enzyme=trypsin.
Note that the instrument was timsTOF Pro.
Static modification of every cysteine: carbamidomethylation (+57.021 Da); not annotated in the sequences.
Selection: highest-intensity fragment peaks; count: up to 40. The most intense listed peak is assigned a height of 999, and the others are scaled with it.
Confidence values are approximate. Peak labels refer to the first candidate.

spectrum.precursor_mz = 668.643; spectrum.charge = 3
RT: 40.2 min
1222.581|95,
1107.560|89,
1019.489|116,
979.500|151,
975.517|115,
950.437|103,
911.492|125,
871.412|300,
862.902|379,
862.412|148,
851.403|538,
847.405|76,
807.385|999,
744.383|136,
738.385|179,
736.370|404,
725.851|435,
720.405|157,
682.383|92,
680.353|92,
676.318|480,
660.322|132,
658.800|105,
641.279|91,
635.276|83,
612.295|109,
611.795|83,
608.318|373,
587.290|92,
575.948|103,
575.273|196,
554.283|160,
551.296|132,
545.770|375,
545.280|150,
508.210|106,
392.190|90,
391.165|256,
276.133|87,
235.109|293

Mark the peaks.
551.30	y4
608.32	y5 +G
736.37	y6 +Q
851.40	y7 +D
979.50	y8 +K
1107.56	y9 +Q
554.28	y9^2+
1222.58	y10 +D
611.80	y10^2+
676.32	y11^2+ +E
725.85	y12^2+ +V
807.39	y13^2+ +Y
871.41	y14^2+ +Q
391.17	b3 +DFQ
545.28	y9-H2O^2+
545.77	y9-NH3^2+
862.41	y14-H2O^2+
862.90	y14-NH3^2+
235.11	a2
276.13	internal FQ
612.30	y10^2+ isotope

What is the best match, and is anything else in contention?
DFQYVEDQKDQGYNVR [very high]

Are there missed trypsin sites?
The peptide has 1, after K9.